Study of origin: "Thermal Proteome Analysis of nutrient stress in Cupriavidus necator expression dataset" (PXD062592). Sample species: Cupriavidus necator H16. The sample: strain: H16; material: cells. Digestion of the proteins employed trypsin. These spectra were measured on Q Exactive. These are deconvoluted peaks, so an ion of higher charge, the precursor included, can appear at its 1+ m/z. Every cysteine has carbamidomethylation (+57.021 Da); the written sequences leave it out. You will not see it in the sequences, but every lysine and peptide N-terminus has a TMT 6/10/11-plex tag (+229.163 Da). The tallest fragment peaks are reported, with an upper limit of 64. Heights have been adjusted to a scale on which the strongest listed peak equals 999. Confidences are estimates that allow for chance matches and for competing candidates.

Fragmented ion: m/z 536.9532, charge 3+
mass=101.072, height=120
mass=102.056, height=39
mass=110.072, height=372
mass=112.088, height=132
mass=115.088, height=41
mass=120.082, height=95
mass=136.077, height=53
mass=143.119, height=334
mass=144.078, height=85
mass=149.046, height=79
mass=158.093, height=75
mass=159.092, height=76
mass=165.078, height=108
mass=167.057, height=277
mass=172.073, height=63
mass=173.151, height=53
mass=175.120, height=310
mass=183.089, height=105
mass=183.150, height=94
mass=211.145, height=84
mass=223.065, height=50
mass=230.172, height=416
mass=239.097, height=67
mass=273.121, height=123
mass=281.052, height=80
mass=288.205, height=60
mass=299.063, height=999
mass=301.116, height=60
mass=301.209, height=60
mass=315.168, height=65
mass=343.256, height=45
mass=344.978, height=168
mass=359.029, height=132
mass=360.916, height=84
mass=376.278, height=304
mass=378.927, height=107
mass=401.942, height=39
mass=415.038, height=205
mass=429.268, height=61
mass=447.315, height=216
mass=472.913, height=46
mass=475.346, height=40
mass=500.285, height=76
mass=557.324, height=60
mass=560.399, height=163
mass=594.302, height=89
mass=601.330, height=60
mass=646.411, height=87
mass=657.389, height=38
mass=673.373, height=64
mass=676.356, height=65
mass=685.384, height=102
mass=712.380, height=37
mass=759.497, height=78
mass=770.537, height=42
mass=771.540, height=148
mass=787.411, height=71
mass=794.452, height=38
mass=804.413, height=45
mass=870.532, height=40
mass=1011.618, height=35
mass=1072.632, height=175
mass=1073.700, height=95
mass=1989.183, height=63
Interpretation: AQQQHWTPLDR
ID confidence: 0.99
Chemical formula: C68[13C]4H110N21[15N]O20; Calculated monoisotopic mass: 1607.8371 Da; Bond coverage: 8 of 10; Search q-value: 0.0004; Protein: DeoR/GlpR transcriptional regulator (H16_B0320, Q0K4F4); Species: Cupriavidus necator; Neutral mass: 1607.838 Da
Peaks accounted for:
230.17	intact tag
110.07	immonium H
175.12	y1
112.09	immonium R-NH3
273.12	y2-NH3
101.07	immonium Q
685.38	b4
159.09	immonium W
500.29	y4
158.09	y1-NH3
787.41	y6
429.27	b2
301.21	b1
601.33	y5
557.32	b3
657.39	a4